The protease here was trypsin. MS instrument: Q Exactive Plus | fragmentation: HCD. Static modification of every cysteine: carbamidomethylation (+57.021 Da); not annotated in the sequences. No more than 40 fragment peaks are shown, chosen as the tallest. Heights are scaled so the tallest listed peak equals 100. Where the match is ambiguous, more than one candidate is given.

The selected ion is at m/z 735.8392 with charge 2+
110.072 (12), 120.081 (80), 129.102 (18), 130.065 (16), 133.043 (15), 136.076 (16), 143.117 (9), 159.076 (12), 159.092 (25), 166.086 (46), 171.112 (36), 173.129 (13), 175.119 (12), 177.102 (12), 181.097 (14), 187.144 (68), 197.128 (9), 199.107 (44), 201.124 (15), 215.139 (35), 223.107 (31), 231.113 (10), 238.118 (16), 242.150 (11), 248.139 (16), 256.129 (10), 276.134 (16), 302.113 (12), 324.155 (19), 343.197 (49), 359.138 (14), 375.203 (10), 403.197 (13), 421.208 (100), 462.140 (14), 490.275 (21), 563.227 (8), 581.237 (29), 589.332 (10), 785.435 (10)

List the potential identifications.
TIQFVDWCPTGF
P(correct): 99%

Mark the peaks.
| m/z | ion |
|---|---|
| 421.208 | y4 |
| 120.081 | immonium F |
| 187.144 | a2 |
| 343.197 | b3 |
| 166.086 | y1 |
| 199.107 | int PT |
| 171.112 | int PT-28 |
| 215.139 | b2 |
| 223.107 | y2 |
| 581.237 | y5 |
| 159.092 | immonium W |
| 324.155 | y3 |
| 276.134 | int QF |
| 238.118 | int PTG-18 |
| 248.139 | int QF-28 |
| 133.043 | immonium C(cam) |
| 359.138 | int CPT |
| 181.097 | int PT-18 |
| 462.140 | int DWC |
| 403.197 | y4-18 |
| 302.113 | int DW |
| 159.076 | int TG |
| 242.150 | int IQ |
| 375.203 | int QFV |
| 589.332 | b5 |
| 256.129 | int PTG |
| 197.128 | b2-18 |
| 563.227 | y5-18 |

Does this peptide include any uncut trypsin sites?
Zero missed sites.

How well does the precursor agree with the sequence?
Error -0.7 ppm vs. calculated m/z 735.8397.

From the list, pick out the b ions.
b2, b3 and b5.

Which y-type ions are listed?
y1, y2, y3, y4 and y5.